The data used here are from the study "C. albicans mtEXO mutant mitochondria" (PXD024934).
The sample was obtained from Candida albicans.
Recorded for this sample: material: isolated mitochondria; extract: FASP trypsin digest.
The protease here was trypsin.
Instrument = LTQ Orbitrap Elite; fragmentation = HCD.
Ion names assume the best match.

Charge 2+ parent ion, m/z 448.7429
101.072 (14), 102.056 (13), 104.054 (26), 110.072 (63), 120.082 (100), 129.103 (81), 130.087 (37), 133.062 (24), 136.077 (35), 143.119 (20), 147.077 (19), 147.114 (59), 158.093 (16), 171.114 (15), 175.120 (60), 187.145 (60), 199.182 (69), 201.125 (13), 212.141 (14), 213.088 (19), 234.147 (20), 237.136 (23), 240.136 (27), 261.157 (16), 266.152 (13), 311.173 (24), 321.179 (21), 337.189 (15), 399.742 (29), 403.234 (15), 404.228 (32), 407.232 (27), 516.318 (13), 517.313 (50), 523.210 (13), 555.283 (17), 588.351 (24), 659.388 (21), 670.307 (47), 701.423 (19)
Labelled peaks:
imm. F 120.082
y1-H2O 129.103
a2 199.182
y1 147.114
y6 670.307
y1-NH3 130.087
y3 321.179
y2 234.147
y5 555.283
Peptide candidates:
1) LIDSFSSK	secure
Elemental formula: C40H65N9O14 | Precursor mass error: +6.9 ppm | Share of listed intensity explained: 37% | Backbone bonds with an ion: 5 of 7 | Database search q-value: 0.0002 | Order not shown by the fragments: S4-F5